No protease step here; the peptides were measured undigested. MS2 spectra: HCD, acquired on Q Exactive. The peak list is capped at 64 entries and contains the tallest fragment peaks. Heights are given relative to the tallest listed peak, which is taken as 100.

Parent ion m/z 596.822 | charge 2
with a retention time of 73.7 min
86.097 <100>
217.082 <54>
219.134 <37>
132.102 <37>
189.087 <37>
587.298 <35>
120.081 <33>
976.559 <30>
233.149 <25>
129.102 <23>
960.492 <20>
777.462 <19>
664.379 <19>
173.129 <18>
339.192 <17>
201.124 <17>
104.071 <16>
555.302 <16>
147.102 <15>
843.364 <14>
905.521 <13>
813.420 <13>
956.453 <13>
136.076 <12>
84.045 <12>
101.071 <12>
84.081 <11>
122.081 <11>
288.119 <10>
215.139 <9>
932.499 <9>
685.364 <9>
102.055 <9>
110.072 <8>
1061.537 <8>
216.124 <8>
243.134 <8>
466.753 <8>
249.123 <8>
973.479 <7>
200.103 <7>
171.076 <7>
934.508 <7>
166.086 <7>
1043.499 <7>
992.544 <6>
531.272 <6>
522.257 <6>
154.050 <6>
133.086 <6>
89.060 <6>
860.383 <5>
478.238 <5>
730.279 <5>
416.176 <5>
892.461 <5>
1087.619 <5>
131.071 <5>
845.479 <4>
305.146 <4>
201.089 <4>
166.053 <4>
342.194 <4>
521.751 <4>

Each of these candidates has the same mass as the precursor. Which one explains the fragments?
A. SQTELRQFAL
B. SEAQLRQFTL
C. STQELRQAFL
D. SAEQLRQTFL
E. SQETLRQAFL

Option B: SEAQLRQFTL. Totals of matched b and y ions: 3 for A, 14 for B, 4 for C, 10 for D and 3 for E.

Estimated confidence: 99%
Interpreted peaks: y1 = 132.10; y2 = 233.15; y5 = 664.38; y6 = 777.46; y7 = 905.52; y8 = 976.56; b2 = 217.08; b3 = 288.12; b4 = 416.18; b6 = 685.36; b7 = 813.42; b8 = 960.49; b9 = 1061.54; b9(2+) = 531.27; y2-18 = 215.14; a2 = 189.09; a8 = 932.50; int(AQ) = 200.10; int(EA) = 201.09; int(FT) = 249.12; immonium E-18 = 84.05; immonium L/I = 86.10; immonium Q = 101.07; immonium E = 102.06; immonium F = 120.08